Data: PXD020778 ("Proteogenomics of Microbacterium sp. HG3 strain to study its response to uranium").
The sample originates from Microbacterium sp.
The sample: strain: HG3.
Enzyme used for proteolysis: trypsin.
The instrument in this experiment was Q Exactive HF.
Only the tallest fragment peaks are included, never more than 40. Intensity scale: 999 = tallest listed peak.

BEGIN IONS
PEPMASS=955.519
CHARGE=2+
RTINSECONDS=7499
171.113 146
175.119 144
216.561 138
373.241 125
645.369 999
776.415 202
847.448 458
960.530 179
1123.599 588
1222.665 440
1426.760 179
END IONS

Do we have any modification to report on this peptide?
Nope.

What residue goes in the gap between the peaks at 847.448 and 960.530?
Gap of 113.082 observed, consistent with residue mass 113.084 for leucine or isoleucine (L/I).

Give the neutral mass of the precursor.
Mass (neutral) 1909.023 Da, computed as (m/z − 1.00728) × 2.

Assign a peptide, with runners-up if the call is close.
GLIEAGFVYLAMPPLYR
Confidence: high

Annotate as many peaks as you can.
b2+ 171.113
y1+ 175.119
y5+ 645.369
y6+ 776.415
y7+ 847.448
y8+ 960.530
y9+ 1123.599
y10+ 1222.665
y12+ 1426.760

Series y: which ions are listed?
y1, y5, y6, y7, y8, y9, y10 and y12.